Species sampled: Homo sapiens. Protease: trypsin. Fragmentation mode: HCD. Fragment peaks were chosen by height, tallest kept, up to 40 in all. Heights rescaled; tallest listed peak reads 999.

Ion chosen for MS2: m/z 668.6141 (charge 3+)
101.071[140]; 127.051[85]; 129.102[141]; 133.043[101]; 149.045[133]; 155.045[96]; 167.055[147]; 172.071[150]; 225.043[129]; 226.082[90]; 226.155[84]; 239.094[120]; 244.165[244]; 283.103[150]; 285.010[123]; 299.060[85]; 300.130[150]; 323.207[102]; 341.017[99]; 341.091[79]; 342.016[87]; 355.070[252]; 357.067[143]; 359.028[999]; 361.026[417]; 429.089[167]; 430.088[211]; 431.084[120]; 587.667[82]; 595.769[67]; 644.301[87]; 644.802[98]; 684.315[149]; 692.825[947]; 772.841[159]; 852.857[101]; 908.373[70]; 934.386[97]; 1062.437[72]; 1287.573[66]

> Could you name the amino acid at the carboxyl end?
It is lysine (K).

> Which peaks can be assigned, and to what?
y(2) +PK (244.165), y(7) (934.386), y(8) +Q (1062.437), y(9)^2 +K (595.769), y(10)^2 +P (644.301), y(11)^2 +P (692.825), y(12)^2 +C(+57.02) (772.841), y(13)^2 +C(+57.02) (852.857), b(2) +GN (172.071), b(3) +Q (300.130), y(1)-H2O (129.102), y(2)-H2O (226.155), y(11)-NH3^2 (684.315), y(14)-NH3^2 (908.373), b(2)-NH3 (155.045), b(3)-NH3 (283.103), int(PPK) (323.207), imm(Q) (101.071), imm(C(cam)) (133.043), y(10)^2 isotope (644.802)

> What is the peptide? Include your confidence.
GNQC(+57.02)C(+57.02)PPKQNQC(+57.02)C(+57.02)QPK
Reliability: 0.99